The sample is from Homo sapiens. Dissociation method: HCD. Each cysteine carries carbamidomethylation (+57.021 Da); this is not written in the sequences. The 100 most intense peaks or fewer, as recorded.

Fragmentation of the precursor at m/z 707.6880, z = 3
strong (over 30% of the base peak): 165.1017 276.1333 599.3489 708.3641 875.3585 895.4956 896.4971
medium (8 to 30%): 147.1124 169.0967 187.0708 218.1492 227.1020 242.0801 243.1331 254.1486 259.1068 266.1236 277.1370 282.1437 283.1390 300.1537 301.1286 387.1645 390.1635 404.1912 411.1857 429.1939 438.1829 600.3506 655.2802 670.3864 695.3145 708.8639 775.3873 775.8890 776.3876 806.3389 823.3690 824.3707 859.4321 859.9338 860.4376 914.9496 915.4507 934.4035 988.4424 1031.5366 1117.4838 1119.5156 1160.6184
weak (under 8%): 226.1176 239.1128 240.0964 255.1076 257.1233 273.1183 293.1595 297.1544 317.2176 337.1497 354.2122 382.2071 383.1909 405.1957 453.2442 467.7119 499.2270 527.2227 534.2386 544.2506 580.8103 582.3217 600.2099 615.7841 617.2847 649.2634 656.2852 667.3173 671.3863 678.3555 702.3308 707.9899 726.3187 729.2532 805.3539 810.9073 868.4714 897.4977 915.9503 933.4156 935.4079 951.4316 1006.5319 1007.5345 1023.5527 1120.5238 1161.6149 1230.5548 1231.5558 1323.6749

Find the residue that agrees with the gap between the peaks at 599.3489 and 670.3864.
The peaks are 71.0375 apart, matching alanine (A) with residue mass 71.0371.

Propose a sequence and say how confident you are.
1. FQQPAPEYHQPQAPANVAK - 99%

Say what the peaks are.
| m/z | ion |
|---|---|
| 147.1124 | y1 |
| 218.1492 | y2 |
| 259.1068 | b2-NH3 |
| 276.1333 | b2 |
| 277.1370 | b2 13C |
| 283.1390 | internal PAN |
| 297.1544 | internal QPA |
| 317.2176 | y3 |
| 382.2071 | internal PANV |
| 387.1645 | b3-NH3 |
| 390.1635 | internal PEY |
| 404.1912 | b3 |
| 405.1957 | b3 13C |
| 453.2442 | internal PANVA |
| 527.2227 | internal PEYH |
| 580.8103 | y11^2 |
| 582.3217 | y6-NH3 |
| 599.3489 | y6 |
| 600.3506 | y6 13C |
| 655.2802 | internal PEYHQ |
| 656.2852 | internal PEYHQ 13C |
| 670.3864 | y7 |
| 671.3863 | y7 13C |
| 695.3145 | internal PAPEYH |
| 775.3873 | y14^2 |
| 775.8890 | y14^2 13C |
| 776.3876 | y14^2 13C2 |
| 810.9073 | y15^2 |
| 859.4321 | y16^2 |
| 859.9338 | y16^2 13C |
| 860.4376 | y16^2 13C2 |
| 895.4956 | y9 |
| 896.4971 | y9 13C |
| 897.4977 | y9 13C2 |
| 914.9496 | y17-NH3^2 |
| 915.4507 | y17-NH3^2 13C |
| 915.9503 | y17-NH3^2 13C2 |
| 1006.5319 | y10-NH3 |
| 1007.5345 | y10-NH3 13C |
| 1023.5527 | y10 |
| 1160.6184 | y11 |
| 1161.6149 | y11 13C |
| 1323.6749 | y12 |

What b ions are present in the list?
b2 and b3.